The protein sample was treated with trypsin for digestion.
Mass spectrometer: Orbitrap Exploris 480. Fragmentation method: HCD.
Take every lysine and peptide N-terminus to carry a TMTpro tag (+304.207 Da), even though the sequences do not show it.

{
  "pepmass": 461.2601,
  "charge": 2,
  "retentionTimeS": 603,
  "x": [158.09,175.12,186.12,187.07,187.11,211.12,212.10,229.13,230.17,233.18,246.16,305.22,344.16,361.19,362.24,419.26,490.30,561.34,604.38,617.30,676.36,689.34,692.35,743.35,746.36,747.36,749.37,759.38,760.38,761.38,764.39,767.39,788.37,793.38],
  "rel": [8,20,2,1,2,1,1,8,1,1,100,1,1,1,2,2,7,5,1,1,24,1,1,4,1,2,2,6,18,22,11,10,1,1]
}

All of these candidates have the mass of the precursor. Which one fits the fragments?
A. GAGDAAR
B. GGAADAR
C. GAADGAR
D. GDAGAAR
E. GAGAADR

Option: B; peptide: GGAADAR.

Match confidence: secure, 99%
Matched peaks: 175.12 y1 +R, 246.16 y2 +A, 361.19 y3 +D, 362.24 b1 +G, 419.26 b2 +G, 490.30 b3 +A, 561.34 b4 +A, 676.36 b5 +D, 158.09 y1-NH3, 229.13 y2-NH3, 344.16 y3-NH3, 187.07 internal-AD, 305.22 cleaved tag